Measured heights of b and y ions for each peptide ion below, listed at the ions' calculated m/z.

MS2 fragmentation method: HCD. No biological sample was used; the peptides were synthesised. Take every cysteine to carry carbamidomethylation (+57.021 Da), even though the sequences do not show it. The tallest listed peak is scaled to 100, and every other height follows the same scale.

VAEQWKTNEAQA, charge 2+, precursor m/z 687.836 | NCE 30
171.113,100 [b2] 218.114,80 [y2] 614.293,56 [b5] 1157.559,46 [b10]
300.155,45 [b3] 428.214,38 [b4] 761.379,38 [y7] 947.458,37 [y8]
1086.521,34 [b9] 543.764,32 [b9²⁺] 579.283,22 [b10²⁺] 843.436,20 [b7]
1075.517,18 [y9] 289.151,17 [y3] 957.479,13 [b8] 1204.559,12 [y10]
1275.596,9 [y11]

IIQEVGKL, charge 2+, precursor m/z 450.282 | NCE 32
673.388,100 [y6] 317.218,94 [y3] 416.287,85 [y4] 786.472,59 [y7]
132.102,53 [y1] 227.175,50 [b2] 545.329,50 [y5] 260.197,41 [y2]
484.277,14 [b4] 355.234,12 [b3] 768.461,9 [b7]

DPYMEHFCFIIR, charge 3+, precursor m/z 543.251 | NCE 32
708.334,100 [y10²⁺] 626.802,71 [y9²⁺] 496.760,54 [y7²⁺] 548.355,52 [y4]
855.455,52 [y6] 175.119,27 [y1] 213.087,27 [b2] 401.287,27 [y3]
288.203,19 [y2] 561.282,19 [y8²⁺] 992.513,17 [y7] 1121.556,12 [y8]
376.150,11 [b3] 387.150,5 [b6²⁺] 773.292,5 [b6] 428.231,3 [y6²⁺]

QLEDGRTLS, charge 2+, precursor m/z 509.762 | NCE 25
777.374,100 [y7] 648.331,71 [y6] 533.304,41 [y5] 106.050,27 [y1]
242.150,25 [b2] 890.458,12 [y8] 371.193,10 [b3] 389.190,9 [y7²⁺]
457.241,9 [b8²⁺] 219.134,6 [y2] 476.283,4 [y4] 400.698,3 [b7²⁺]
445.733,3 [y8²⁺] 320.182,2 [y3] 486.219,2 [b4] 800.390,2 [b7]

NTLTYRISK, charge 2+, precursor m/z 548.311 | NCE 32
767.441,100 [y6] 880.525,78 [y7] 216.098,48 [b2] 666.393,29 [y5]
491.290,22 [y8²⁺] 440.766,21 [y7²⁺] 147.113,15 [y1] 234.145,10 [y2]
329.182,9 [b3] 949.510,7 [b8] 503.330,6 [y4] 981.573,5 [y8]
384.224,4 [y6²⁺] 430.230,4 [b4] 347.229,3 [y3]